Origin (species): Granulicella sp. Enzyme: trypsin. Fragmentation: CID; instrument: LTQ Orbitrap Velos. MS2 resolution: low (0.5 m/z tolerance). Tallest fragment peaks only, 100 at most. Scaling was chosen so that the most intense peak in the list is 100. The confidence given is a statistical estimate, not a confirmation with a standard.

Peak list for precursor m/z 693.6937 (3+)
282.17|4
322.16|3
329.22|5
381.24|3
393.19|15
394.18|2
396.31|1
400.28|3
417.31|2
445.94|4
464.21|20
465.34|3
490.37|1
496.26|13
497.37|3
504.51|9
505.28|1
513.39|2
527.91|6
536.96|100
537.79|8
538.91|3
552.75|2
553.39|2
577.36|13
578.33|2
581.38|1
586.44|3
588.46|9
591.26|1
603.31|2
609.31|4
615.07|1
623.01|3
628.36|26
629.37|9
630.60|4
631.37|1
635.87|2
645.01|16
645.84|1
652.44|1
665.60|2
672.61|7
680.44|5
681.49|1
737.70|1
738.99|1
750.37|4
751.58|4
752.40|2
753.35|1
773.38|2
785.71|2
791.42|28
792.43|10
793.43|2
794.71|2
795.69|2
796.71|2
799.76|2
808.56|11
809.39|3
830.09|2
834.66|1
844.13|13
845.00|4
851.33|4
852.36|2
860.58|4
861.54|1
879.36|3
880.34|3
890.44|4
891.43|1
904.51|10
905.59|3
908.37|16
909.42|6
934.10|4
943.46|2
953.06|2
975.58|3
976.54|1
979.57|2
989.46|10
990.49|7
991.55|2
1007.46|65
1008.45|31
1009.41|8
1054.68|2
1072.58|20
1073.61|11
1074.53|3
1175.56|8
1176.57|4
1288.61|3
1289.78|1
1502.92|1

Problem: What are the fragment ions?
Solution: {"y2": 322.16, "y3": 393.19, "y4": 464.21, "y5": 577.36, "y7": 791.42, "y8": 904.51, "y9": 975.58, "y10": 1072.58, "y10²⁺": 536.96, "y11²⁺": 586.44, "y13²⁺": 665.60, "y16²⁺": 860.58, "y17²⁺": 934.10, "b6": 750.37, "b7": 851.33, "b8": 908.37, "b9": 1007.46, "b9²⁺": 504.51, "b10²⁺": 552.75, "b11": 1175.56, "b11²⁺": 588.46, "b12": 1288.61, "b12²⁺": 645.01, "b15²⁺": 808.56, "b16²⁺": 844.13, "b17²⁺": 879.36, "b18²⁺": 953.06, "y10-H2O²⁺": 527.91, "b8-H2O": 890.44, "b9-H2O": 989.46, "y3 M+1": 394.18, "y4 M+1": 465.34, "y5 M+1": 578.33, "y7 M+1": 792.43, "b7 M+1": 852.36, "b8-H2O M+1": 891.43, "y8 M+1": 905.59, "b8 M+1": 909.42, "y9 M+1": 976.54, "b9 M+1": 1008.45, "y10 M+1": 1073.61, "b11 M+1": 1176.57, "b12 M+1": 1289.78}

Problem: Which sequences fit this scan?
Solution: VLM[Oxidation]QDFTGVPAIVDLAAM[Oxidation]R
Assignment confidence: firm, 99%

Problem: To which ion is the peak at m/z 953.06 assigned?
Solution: m/z 953.06 is assigned as b18²⁺, that is, the first 18 residues (VLMQDFTGVPAIVDLAAM), charge 2+.